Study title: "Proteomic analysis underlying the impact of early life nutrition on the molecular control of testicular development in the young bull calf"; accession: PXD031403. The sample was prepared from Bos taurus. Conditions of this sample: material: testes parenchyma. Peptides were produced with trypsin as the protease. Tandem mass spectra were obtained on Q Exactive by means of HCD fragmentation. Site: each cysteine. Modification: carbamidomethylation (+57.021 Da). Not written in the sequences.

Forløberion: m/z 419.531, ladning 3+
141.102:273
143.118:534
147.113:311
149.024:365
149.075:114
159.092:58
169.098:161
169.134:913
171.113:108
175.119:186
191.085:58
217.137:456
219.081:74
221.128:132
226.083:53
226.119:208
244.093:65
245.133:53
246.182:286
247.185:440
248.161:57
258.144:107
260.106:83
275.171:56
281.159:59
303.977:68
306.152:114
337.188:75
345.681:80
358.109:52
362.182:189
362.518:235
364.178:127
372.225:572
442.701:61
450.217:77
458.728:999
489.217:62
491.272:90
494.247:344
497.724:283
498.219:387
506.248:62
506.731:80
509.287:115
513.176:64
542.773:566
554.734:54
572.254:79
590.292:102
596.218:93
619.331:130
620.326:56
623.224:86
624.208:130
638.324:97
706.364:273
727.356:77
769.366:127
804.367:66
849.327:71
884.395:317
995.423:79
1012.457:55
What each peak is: 147.11 -> y1 | 275.17 -> y2 | 372.23 -> y3 | 509.29 -> y4 | 638.32 -> y5 | 769.37 -> y6 | 884.40 -> y7 | 442.70 -> y7++ | 1012.46 -> y8 | 506.73 -> y8++ | 572.25 -> y9++ | 245.13 -> b2 | 258.14 -> y2-NH3 | 491.27 -> y4-H2O | 620.33 -> y5-H2O | 995.42 -> y8-NH3 | 497.72 -> y8-H2O++ | 498.22 -> y8-NH3++ | 217.14 -> a2 | 513.18 -> int. DMEH
Rank 1: LMQDMEHPQK (0.99)
PTMs: none
Chemical formula: C52H85N15O17S2
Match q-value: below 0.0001
Order not shown by the fragments: none